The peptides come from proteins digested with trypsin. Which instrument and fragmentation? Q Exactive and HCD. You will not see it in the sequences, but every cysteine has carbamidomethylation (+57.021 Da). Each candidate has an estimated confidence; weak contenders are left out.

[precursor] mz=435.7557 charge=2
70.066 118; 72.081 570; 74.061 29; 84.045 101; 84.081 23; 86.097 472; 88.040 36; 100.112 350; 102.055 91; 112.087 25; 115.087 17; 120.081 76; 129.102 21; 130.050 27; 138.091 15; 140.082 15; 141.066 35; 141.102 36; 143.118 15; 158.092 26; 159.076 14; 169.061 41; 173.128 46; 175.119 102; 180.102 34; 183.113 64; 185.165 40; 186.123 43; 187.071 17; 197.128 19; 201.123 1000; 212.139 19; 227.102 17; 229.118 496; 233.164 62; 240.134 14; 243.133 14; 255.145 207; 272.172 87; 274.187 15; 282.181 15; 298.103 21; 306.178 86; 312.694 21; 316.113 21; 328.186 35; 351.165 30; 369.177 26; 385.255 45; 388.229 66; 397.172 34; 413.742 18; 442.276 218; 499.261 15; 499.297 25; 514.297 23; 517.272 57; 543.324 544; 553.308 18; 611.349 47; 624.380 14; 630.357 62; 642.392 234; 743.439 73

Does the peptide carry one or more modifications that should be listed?
None.

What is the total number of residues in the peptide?
The peptide is 8 residues long.

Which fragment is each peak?
175.12 = y1, 272.17 = y2, 385.26 = y3, 442.28 = y4, 543.32 = y5, 642.39 = y6, 229.12 = b2, 328.19 = b3, 158.09 = y1-NH3, 255.15 = y2-NH3, 624.38 = y6-H2O, 312.69 = y6-H2O++, 88.04 = a1, 201.12 = a2, 141.07 = int(TG-H2O), 159.08 = int(TG), 70.07 = immonium P, 72.08 = immonium V, 74.06 = immonium T, 86.10 = immonium L/I, 112.09 = immonium R-NH3

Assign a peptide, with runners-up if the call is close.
{"DLVTGLPR": "99%"}
Another precursor seems to contribute: EGEVLM[Oxidation]LENVR, charge 3, m/z 435.56; its peaks: 187.07 = b2, 274.19 = y2, 316.11 = b3, 388.23 = y3, 517.27 = y4, 630.36 = y5